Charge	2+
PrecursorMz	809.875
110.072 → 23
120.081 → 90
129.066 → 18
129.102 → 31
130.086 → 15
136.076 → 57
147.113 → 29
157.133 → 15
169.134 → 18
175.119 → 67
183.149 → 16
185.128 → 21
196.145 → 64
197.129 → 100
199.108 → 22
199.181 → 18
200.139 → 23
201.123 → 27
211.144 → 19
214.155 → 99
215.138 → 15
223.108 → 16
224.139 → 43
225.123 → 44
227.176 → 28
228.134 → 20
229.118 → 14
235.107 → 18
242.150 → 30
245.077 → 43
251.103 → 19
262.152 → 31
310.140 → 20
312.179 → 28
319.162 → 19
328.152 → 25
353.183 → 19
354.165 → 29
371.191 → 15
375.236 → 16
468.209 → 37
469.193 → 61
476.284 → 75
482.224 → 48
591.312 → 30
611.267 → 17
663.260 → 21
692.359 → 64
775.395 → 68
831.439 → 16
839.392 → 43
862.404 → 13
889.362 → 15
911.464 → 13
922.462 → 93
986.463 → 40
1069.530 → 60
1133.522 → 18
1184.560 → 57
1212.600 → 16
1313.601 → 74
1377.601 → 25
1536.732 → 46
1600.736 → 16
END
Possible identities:
* QLEDFFM[Oxidation]TDTISR (prob. 99%)
Formula: C70H107N17O25S | Intensity explained: 55% | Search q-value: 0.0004 | Measured neutral mass: 1617.735 Da | Order taken from the database: Q1-L2
Fragment annotation: a_2 at 214.155, y_8-64 at 922.462, Imm-F at 120.081, y_4 at 476.284, y_11-64 at 1313.601, y_7-64 at 775.395, y_1 at 175.119, y_6 at 692.359, b_4-17 at 469.193, y_9-64 at 1069.530, y_10-64 at 1184.560, b_2-17 at 225.123, b_2-18 at 224.139, y_7 at 839.392, y_8 at 986.463, b_4-18 at 468.209, y_2 at 262.152, y_5 at 591.312, b_2 at 242.150, b_3-17 at 354.165, y_11 at 1377.601, b_3-18 at 353.183, y_9 at 1133.522, y_3 at 375.236, b_3 at 371.191

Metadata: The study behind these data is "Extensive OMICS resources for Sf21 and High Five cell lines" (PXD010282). The study's record names Spodoptera frugiperda and Trichoplusia ni. Recorded for this sample: strain: Sf21; material: cells; extract: tryptic peptides, high pH reversed-phase prefractionated; method: MaxQuant Andromeda peak list, HCD FTMS. Enzyme: trypsin. Where isotope peaks gave a fragment's charge, it was converted to its singly charged m/z.